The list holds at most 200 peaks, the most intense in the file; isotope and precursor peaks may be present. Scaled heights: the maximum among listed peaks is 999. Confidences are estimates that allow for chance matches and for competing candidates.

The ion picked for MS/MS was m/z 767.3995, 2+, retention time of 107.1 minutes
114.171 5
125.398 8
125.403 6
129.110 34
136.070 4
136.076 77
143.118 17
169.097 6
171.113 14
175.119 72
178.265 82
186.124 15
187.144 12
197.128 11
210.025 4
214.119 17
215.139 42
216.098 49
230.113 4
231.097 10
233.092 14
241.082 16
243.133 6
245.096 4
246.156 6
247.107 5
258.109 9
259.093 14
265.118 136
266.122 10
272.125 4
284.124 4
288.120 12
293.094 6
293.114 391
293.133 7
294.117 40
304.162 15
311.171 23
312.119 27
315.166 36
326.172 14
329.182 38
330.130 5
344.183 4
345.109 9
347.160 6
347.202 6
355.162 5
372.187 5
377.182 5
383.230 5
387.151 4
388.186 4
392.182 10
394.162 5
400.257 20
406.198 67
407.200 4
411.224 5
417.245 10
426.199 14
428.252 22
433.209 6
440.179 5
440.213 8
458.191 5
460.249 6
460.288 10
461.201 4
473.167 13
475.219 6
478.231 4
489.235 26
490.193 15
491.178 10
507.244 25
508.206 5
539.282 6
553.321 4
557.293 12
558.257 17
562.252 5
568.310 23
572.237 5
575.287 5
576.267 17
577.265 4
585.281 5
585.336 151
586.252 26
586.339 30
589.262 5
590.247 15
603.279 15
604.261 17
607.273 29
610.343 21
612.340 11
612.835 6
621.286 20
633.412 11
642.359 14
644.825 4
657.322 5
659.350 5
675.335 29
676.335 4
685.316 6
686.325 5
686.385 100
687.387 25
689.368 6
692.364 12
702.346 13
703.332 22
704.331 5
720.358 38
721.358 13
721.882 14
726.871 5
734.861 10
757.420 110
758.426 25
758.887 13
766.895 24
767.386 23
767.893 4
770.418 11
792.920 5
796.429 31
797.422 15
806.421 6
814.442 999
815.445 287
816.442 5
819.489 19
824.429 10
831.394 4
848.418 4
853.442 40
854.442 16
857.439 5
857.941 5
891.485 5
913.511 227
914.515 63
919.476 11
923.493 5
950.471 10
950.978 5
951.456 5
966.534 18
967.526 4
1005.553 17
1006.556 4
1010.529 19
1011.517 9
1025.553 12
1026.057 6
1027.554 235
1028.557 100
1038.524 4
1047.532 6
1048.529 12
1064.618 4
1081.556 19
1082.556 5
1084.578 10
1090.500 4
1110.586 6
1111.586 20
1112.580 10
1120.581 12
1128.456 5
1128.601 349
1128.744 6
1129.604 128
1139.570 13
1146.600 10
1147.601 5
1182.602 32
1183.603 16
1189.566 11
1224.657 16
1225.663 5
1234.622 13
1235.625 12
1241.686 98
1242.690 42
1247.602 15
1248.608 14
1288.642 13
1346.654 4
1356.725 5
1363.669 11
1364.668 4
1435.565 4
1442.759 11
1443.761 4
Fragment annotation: {"136.08": "imm. Y", "169.10": "internal PA", "175.12": "y1", "186.12": "internal NV-CO", "187.14": "internal IT-CO", "197.13": "internal IT-H2O", "214.12": "internal NV", "215.14": "internal IT", "216.10": "internal TN", "230.11": "internal GAT", "243.13": "internal EI", "265.12": "a2", "266.12": "a2 13C", "293.11": "b2", "294.12": "b2 13C", "304.16": "y2", "311.17": "internal ITN-H2O", "315.17": "internal TNV", "326.17": "internal EIT-H2O", "329.18": "internal ITN", "344.18": "internal EIT", "372.19": "internal TNVG", "383.23": "internal TPAL", "388.19": "b3-H2O", "406.20": "b3", "407.20": "b3 13C", "411.22": "internal PALE", "417.25": "y3", "428.25": "internal ITNV", "489.24": "b4-H2O", "507.24": "b4", "568.31": "y5-NH3", "585.34": "y5", "586.34": "y5 13C", "603.28": "b5-H2O", "604.26": "b5-NH3", "612.34": "y12-H2O(2+)", "621.29": "b5", "686.39": "y6", "687.39": "y6 13C", "692.36": "a6", "702.35": "b6-H2O", "703.33": "b6-NH3", "704.33": "b6-NH3 13C", "720.36": "b6", "721.36": "b6 13C", "757.42": "y7", "758.43": "y7 13C", "758.89": "parent-NH3(2+)", "796.43": "y8-H2O", "797.42": "y8-NH3", "814.44": "y8", "815.45": "y8 13C", "816.44": "y8 13C2", "831.39": "b8-NH3", "848.42": "b8", "913.51": "y9", "914.52": "y9 13C", "1010.53": "y10-NH3", "1027.55": "y10", "1028.56": "y10 13C", "1110.59": "y11-H2O", "1128.60": "y11", "1129.60": "y11 13C", "1224.66": "y12-NH3", "1225.66": "y12-NH3 13C", "1241.69": "y12", "1242.69": "y12 13C"}
Ranking: {"YEITNVGATPALER": "99%"}
Molecular formula: C67H108N18O23 | Calculated mass: 1532.7835 Da | Precursor error: +0.6 ppm | Protein: Phosphonate metabolism protein (phnM2, Q2KA47) | Organism: Rhizobium etli | Measured neutral mass: 1532.784 Da

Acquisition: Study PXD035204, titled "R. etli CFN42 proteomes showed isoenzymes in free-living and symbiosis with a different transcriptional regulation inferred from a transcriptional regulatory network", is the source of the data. organism=Rhizobium etli CFN 42. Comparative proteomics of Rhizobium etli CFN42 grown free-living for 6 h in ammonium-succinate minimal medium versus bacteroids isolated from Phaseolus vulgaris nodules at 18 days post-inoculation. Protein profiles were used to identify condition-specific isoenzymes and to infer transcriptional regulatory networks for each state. Experimental condition: strain: CFN42; material: free-living cells; setting: free-living culture; time: 6 h growth; medium: minimal medium with ammonium chloride and succinate. The peptides come from proteins digested with trypsin. Mass spectrometer: LTQ. Fragmentation method: HCD.